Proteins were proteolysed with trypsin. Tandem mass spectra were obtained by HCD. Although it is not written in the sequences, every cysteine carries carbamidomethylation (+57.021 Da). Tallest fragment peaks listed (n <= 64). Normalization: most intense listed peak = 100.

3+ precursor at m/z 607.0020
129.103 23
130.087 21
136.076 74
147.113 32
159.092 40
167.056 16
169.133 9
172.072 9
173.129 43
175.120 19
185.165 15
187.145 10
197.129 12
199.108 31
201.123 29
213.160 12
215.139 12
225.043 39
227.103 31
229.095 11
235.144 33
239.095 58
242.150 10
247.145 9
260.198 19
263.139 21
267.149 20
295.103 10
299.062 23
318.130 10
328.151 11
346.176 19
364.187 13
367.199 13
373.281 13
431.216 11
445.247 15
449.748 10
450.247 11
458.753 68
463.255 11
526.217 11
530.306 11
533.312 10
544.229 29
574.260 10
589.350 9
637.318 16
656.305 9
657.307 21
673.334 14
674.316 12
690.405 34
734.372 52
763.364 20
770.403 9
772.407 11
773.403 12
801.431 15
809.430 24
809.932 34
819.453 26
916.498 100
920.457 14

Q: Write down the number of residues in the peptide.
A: Residue count: 17.

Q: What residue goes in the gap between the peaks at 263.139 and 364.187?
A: The distance between the peaks is 101.048, which fits the residue mass of threonine (T), 101.048.

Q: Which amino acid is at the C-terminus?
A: Lysine, K.

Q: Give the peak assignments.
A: 129.103 is y1-H2O | 130.087 is y1-NH3 | 136.076 is immonium Y | 147.113 is y1 | 172.072 is internal NG | 173.129 is internal VT-CO | 187.145 is y3(2+) | 199.108 is internal PE-CO | 201.123 is internal VT | 227.103 is internal PE | 229.095 is internal NGG | 235.144 is a2 | 260.198 is y2 | 263.139 is b2 | 318.130 is internal TTD | 328.151 is internal PET | 346.176 is b3-H2O | 364.187 is b3 | 373.281 is y3 | 431.216 is internal TTDL | 445.247 is b4-H2O | 449.748 is y8-H2O(2+) | 450.247 is y8-H2O(2+)+i | 458.753 is y8(2+) | 463.255 is b4 | 544.229 is internal PETTD | 589.350 is y5 | 657.307 is internal PETTDL | 690.405 is y6 | 772.407 is b8-H2O | 801.431 is y7-H2O | 819.453 is y7 | 916.498 is y8

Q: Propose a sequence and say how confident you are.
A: YVTVVNGGIPETTDLLK
Certainty: 99%

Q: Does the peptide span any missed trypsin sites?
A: There are none.